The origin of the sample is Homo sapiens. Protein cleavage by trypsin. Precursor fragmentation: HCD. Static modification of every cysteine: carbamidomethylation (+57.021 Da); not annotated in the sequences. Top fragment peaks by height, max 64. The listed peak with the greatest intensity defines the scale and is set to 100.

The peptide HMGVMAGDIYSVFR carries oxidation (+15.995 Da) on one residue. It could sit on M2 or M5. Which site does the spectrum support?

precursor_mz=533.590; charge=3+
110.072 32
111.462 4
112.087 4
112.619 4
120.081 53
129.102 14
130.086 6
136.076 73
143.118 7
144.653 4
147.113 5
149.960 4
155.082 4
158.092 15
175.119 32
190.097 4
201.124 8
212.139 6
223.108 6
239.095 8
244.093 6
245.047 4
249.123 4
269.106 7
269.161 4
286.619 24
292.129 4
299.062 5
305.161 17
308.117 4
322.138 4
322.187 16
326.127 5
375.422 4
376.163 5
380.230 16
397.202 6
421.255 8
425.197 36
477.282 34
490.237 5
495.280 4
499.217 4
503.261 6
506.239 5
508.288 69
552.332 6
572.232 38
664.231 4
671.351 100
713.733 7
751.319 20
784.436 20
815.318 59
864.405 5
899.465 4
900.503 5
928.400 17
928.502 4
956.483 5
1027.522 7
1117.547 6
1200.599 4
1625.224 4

The modification must be on M5, not on M2, to fit b2 at 269.106, b3 at 326.127 and b4 at 425.197. Position of the modification: M5. Written out: HMGVM[+15.9949]AGDIYSVFR.

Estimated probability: 99%
Ion assignments: [(110.072, "imm(H)"), (112.087, "imm(R-NH3)"), (120.081, "imm(F)"), (136.076, "imm(Y)"), (158.092, "y1-NH3"), (175.119, "y1"), (244.093, "AGD internal"), (269.106, "b2"), (286.619, "b5(2+)"), (305.161, "y2-NH3"), (308.117, "b3-H2O"), (322.138, "b6(2+)"), (322.187, "y2"), (326.127, "b3"), (397.202, "a4"), (421.255, "y3"), (425.197, "b4"), (508.288, "y4"), (572.232, "b5"), (671.351, "y5"), (751.319, "b8-CH4SO"), (784.436, "y6"), (815.318, "b8"), (864.405, "b9-CH4SO"), (899.465, "y7"), (928.400, "b9"), (956.483, "y8"), (1027.522, "y9")]